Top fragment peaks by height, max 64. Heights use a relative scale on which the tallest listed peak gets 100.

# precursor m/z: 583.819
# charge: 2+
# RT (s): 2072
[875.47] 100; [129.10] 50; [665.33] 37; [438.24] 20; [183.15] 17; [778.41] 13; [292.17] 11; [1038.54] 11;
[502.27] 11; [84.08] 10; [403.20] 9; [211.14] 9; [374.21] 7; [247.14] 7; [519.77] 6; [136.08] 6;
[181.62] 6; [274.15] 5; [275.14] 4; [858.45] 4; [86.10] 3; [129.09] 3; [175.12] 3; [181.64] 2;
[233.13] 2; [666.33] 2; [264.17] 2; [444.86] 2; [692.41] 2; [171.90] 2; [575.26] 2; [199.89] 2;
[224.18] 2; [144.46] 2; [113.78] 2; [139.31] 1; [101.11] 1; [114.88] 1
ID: KYPIYVGGNR
Reliability: secure
Modified residues: none
Molecular formula: C54H83N15O14
Calculated monoisotopic mass: 1165.6244 Da
Intensity explained: 76%
Bonds covered: 7 of 9
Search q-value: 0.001
Fragment assignments: 84.08 = immonium K-NH3, 86.10 = immonium L/I, 101.11 = a1, 136.08 = immonium Y, 175.12 = y1, 183.15 = int. PI-CO, 211.14 = int. PI, 264.17 = a2, 274.15 = b2-H2O, 275.14 = b2-NH3, 292.17 = b2, 374.21 = b6-NH3(2+), 403.20 = y4, 438.24 = y8(2+), 502.27 = y5, 519.77 = y9(2+), 665.33 = y6, 778.41 = y7, 858.45 = y8-NH3, 875.47 = y8, 1038.54 = y9

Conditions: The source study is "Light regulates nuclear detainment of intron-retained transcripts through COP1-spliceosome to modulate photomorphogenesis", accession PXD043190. Taxonomy: Arabidopsis thaliana. Sample conditions: genotype: DCS1 overexpression (YFP tag); treatment: immunoprecipitation bait DCS1 (YFP tag). The digest was prepared with trypsin. Fragment spectra were generated by HCD and measured on Orbitrap Fusion.